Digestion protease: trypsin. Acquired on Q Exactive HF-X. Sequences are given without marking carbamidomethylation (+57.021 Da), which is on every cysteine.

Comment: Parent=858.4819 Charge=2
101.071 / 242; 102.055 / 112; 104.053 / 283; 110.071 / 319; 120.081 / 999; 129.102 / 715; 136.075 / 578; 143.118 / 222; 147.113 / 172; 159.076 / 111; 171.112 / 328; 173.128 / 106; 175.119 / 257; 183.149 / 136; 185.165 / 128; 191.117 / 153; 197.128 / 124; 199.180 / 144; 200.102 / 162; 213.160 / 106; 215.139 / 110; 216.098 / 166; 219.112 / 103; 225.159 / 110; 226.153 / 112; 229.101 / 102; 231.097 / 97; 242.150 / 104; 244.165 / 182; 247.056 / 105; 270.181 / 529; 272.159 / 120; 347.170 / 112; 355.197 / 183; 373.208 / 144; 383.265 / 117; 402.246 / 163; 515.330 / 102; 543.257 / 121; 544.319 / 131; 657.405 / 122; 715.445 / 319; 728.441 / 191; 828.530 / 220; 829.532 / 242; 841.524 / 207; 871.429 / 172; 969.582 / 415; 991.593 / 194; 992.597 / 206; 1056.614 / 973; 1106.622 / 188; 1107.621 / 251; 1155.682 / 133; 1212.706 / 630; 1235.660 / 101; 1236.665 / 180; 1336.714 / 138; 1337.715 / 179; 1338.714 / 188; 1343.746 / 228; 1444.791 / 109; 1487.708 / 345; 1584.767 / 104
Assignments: {"101.071": "imm(Q)", "104.053": "imm(M)", "159.076": "b(2)", "175.119": "y(1)", "216.098": "int. SGA", "242.150": "int. GAL", "244.165": "a(3)", "272.159": "b(3)", "355.197": "b(4)-H2O", "373.208": "b(4)", "543.257": "b(6)-H2O", "544.319": "y(5)", "657.405": "y(6)", "728.441": "y(7)", "841.524": "y(8)", "969.582": "y(10)", "1056.614": "y(11)", "1155.682": "y(12)", "1212.706": "y(13)", "1343.746": "y(14)", "1444.791": "y(15)"}
Leading candidate: SALTMGVSGALALLQGAR
ID confidence: very strong
Chemical formula: C73H130N22O23S | Calculated mass: 1714.9400 Da | Precursor mass error: +5.4 ppm | Bonds covered: 12 of 17 | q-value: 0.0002 | Residues the ladder does not order: S1-A2, G9-A10, L14-A17